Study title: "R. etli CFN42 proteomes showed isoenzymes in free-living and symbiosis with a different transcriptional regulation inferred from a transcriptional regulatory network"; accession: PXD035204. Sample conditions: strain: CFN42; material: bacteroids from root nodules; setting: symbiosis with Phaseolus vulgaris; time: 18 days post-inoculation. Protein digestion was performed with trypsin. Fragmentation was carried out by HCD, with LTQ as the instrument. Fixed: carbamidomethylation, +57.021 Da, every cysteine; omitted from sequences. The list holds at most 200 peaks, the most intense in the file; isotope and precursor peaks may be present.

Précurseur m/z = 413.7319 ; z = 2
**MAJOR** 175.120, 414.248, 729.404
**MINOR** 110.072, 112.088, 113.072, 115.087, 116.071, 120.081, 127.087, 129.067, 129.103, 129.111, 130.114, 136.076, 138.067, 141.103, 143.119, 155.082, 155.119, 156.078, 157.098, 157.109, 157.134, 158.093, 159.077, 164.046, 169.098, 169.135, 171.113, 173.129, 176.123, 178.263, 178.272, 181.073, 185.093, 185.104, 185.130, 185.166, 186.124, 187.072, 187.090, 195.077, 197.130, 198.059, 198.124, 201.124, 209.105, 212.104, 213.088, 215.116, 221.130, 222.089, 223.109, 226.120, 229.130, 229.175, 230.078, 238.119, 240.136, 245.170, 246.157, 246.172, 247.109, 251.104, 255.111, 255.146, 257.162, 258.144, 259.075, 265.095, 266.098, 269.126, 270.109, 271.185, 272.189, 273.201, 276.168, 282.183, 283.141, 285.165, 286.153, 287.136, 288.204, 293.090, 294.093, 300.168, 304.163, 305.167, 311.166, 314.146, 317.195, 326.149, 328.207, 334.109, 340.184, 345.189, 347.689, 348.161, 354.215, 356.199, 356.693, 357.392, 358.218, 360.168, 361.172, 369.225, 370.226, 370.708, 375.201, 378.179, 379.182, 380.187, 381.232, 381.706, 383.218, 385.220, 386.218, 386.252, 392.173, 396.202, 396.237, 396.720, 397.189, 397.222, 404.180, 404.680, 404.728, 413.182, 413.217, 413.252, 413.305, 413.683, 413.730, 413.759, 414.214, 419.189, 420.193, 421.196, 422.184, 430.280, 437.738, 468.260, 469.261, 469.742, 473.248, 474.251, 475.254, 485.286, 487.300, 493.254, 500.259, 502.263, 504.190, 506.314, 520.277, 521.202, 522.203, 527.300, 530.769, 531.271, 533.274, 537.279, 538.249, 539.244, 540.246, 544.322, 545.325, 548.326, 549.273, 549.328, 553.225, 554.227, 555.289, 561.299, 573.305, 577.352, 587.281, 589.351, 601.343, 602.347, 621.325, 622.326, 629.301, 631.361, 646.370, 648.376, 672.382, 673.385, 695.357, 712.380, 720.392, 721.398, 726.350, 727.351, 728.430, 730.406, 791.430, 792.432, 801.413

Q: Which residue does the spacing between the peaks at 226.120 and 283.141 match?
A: With a residue mass of 57.021, glycine (G) matches the gap of 57.021.

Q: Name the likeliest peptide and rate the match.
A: {"PGAGGGIAAR": "almost certain, 99%"}

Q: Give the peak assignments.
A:
mz,ion
175.12,y1
246.16,y2
317.20,y3
430.28,y4
487.30,y5
544.32,y6
601.34,y7
672.38,y8
729.40,y9
155.08,b2
226.12,b3
283.14,b4
397.19,b6
157.11,y1-H2O
158.09,y1-NH3
229.13,y2-NH3
300.17,y3-NH3
527.30,y6-NH3
712.38,y9-NH3
356.69,y9-NH3++
127.09,a2
198.12,a3
255.15,a4
404.73,precursor-H2O++
413.73,precursor++
112.09,imm R-NH3
176.12,y1 13C
545.33,y6 13C
602.35,y7 13C
673.39,y8 13C
730.41,y9 13C

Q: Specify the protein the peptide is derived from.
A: DNA 3'-5' helicase (uvrD2, Q2K6E9), residues 15 to 24.

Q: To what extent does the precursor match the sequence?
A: Theoretical m/z 413.7301; mass error +4.3 ppm.

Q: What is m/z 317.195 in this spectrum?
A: Ion: y3. m/z: 317.195. Corresponds to the last 3 residues (AAR), charge 1+.

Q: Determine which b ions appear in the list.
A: b2, b3, b4 and b6.